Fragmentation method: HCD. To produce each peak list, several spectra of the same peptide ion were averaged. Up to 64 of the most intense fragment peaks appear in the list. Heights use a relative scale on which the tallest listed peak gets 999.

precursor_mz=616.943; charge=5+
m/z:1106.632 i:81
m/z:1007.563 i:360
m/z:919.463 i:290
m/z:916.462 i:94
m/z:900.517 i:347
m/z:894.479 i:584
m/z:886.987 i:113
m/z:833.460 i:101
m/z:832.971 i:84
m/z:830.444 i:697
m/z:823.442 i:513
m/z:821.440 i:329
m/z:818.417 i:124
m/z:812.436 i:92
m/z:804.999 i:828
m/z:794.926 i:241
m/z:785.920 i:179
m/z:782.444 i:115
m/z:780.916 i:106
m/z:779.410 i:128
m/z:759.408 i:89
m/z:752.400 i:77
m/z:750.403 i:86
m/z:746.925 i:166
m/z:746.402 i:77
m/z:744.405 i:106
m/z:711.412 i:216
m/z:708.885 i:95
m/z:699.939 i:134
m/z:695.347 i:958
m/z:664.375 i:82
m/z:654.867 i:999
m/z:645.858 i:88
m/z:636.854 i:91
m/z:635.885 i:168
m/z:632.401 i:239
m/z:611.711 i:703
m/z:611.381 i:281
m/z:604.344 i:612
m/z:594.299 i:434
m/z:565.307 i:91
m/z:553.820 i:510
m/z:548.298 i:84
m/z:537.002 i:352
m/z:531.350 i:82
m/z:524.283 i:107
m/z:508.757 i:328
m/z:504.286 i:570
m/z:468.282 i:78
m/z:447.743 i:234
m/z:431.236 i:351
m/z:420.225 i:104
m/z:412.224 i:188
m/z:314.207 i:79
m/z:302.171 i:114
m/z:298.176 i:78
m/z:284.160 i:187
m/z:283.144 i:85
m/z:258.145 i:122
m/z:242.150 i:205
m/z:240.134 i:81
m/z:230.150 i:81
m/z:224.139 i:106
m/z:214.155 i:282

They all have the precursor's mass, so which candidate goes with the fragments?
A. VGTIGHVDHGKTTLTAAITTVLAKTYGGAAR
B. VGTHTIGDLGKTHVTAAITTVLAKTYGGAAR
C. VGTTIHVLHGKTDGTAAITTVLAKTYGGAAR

Answer: A

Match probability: 99%
Ion assignments:
- a3, 230.150
- b3-H2O, 240.134
- b3, 258.145
- int TTV-H2O, 284.160
- int TTV, 302.171
- int TVL, 314.207
- y8²⁺, 412.224
- y5, 431.236
- y9²⁺, 447.743
- y10²⁺, 504.286
- y11²⁺, 553.820
- b6, 565.307
- y6, 594.299
- y12²⁺, 604.344
- y13-H2O²⁺, 645.858
- y13²⁺, 654.867
- b7, 664.375
- y7, 695.347
- b14²⁺, 708.885
- y14²⁺, 711.412
- y15²⁺, 746.925
- b15-H2O²⁺, 750.403
- b15²⁺, 759.408
- b8, 779.410
- y16²⁺, 782.444
- b16-H2O²⁺, 785.920
- b16²⁺, 794.926
- b17-H2O²⁺, 821.440
- y8, 823.442
- b17²⁺, 830.444
- y17²⁺, 832.971
- y17²⁺ isotope, 833.460
- b18²⁺, 886.987
- y9, 894.479
- b9, 916.462
- y10, 1007.563
- y11, 1106.632